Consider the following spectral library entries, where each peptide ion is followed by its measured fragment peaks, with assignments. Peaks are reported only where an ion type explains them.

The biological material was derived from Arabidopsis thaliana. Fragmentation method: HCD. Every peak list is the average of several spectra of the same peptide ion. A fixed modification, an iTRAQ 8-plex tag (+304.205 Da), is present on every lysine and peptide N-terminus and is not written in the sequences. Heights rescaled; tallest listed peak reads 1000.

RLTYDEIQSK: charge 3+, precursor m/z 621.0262
101.0705	60 = imm Q
136.0753	186 = imm Y
231.1585	62 = b1^2+
305.2110	117 = cleaved tag
451.3145	172 = y1
477.2691	1000 = b5^2+
538.3485	141 = y2
541.7889	298 = b6^2+
557.3716	73 = b2-NH3
649.3801	74 = y3-NH3
658.4170	88 = b3-NH3
936.4980	135 = b5-NH3
953.5317	700 = b5
1054.5819	121 = a6
1082.5758	248 = b6
Estimated probability: 0.99

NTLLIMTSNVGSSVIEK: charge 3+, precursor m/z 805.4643
104.0524	157 = imm M
305.2098	90 = cleaved tag
419.2525	223 = b1
451.3143	375 = y1
502.2906	124 = b2-H2O
520.2992	332 = b2
562.3431	84 = y2-H2O
580.3596	130 = y2
605.3889	108 = a3
615.3731	112 = b3-H2O
633.3836	638 = b3
693.4410	148 = y3
718.4760	89 = a4
746.4675	1000 = b4
859.5523	441 = b5
990.5897	94 = b6
Estimated probability: 0.99